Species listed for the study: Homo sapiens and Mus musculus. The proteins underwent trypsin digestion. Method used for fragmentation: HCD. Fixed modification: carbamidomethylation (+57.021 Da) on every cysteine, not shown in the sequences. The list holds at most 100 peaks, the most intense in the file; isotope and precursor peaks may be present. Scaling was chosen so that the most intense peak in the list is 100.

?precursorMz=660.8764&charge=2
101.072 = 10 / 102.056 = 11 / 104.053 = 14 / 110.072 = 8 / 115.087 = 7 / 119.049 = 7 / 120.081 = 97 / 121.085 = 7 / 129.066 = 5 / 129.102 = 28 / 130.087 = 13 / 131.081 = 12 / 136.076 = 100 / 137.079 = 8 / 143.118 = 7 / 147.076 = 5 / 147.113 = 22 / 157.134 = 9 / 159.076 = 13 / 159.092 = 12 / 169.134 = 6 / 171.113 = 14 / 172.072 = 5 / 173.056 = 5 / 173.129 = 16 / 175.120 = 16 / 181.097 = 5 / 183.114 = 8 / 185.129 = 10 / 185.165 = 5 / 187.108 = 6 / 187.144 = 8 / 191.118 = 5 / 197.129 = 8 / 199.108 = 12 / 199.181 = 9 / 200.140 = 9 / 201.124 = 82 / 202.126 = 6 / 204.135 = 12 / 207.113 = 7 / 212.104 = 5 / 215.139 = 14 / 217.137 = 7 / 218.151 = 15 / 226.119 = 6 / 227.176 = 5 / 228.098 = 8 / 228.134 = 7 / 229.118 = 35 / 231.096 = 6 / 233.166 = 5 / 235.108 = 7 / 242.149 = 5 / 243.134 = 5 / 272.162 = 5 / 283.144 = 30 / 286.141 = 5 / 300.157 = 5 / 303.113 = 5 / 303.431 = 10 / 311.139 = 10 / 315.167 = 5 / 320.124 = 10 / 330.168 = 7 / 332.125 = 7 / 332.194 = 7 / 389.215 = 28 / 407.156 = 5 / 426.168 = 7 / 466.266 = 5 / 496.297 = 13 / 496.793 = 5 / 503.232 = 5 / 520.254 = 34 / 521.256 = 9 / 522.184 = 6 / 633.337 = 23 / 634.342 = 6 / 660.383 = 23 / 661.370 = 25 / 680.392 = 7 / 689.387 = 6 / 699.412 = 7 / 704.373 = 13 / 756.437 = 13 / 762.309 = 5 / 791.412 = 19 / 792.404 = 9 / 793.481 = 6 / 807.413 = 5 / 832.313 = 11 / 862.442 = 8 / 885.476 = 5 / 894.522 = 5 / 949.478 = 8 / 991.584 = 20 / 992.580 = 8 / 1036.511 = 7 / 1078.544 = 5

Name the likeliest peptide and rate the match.
DITPTLTLYVGK
Assignment confidence: very strong, 99%

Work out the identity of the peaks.
129.102 -> y1-H2O, 130.087 -> y1-NH3, 136.076 -> imm Y, 137.079 -> imm Y isotope, 147.113 -> y1, 187.108 -> y2-NH3, 201.124 -> a2, 202.126 -> a2 isotope, 204.135 -> y2, 229.118 -> b2, 300.157 -> internal TPT, 330.168 -> b3, 332.194 -> y6-NH3++, 466.266 -> y4, 496.297 -> y9++, 680.392 -> y6, 689.387 -> internal PTLTLY, 793.481 -> y7, 894.522 -> y8, 991.584 -> y9, 992.580 -> y9 isotope
Looks chimeric with: YFDSFGDLSSASAIMGNAK/3 at m/z 660.97, with 218.151 -> y2, 311.139 -> b2, 389.215 -> y4, 426.168 -> b3, 520.254 -> y5, 633.337 -> y6, 704.373 -> y7, 791.412 -> y8, 832.313 -> b7, 862.442 -> y9, 949.478 -> y10, 1036.511 -> y11